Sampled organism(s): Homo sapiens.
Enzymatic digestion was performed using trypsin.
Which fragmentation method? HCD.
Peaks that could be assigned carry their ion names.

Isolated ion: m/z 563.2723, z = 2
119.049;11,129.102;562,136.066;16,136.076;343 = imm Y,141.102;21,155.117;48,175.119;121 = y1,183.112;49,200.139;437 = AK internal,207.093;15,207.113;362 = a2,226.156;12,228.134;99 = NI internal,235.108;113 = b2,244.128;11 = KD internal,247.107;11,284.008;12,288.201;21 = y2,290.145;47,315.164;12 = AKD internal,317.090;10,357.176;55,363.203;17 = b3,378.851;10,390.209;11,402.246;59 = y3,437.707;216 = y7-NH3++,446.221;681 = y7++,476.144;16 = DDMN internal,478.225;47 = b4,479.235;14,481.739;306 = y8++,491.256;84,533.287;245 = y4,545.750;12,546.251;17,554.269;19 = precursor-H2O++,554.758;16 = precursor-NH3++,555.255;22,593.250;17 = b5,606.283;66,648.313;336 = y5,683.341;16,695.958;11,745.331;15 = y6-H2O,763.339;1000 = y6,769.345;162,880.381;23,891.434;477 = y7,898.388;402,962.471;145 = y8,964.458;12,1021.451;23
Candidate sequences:
#1 YAKDDMNIR (confidence 99%)
Bonds covered: 8 of 8
Taxon: Homo sapiens